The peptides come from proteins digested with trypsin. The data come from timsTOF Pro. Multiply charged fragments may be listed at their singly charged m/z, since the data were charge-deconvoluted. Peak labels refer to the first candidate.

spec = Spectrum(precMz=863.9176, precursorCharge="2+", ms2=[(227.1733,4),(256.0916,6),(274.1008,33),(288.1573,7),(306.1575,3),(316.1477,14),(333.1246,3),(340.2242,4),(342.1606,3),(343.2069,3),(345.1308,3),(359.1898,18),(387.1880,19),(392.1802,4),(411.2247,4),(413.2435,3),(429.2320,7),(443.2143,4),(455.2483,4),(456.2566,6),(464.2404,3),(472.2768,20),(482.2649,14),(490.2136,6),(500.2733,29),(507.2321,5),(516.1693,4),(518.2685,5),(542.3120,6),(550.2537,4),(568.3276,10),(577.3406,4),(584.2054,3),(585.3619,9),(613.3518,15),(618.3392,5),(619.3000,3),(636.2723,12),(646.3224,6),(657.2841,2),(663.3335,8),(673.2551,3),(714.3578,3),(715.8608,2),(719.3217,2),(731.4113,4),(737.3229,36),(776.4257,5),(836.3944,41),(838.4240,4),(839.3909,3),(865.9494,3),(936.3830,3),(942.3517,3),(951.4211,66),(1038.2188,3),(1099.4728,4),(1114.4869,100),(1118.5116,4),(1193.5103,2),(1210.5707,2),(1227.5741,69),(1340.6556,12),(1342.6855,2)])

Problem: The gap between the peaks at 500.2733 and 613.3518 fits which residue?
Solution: That is a gap of 113.0785, so it matches leucine or isoleucine (L/I) (residue mass 113.0841).

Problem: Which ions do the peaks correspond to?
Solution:
256.0916 → b3-H2O
274.1008 → b3
306.1575 → y2
333.1246 → int(NSM)
387.1880 → b4
392.1802 → int(LYD)
429.2320 → int(SDLL)
472.2768 → a5
482.2649 → b5-H2O
490.2136 → y4-NH3
500.2733 → b5
507.2321 → y4
585.3619 → a6
613.3518 → b6
636.2723 → y5
719.3217 → y6-H2O
737.3229 → y6
776.4257 → b7
836.3944 → y7
951.4211 → y8
1114.4869 → y9
1227.5741 → y10
1340.6556 → y11

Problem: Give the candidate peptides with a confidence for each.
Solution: ASDLLLYDVTENSMR
Confidence: confident, 99%

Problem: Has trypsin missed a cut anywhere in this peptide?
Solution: No.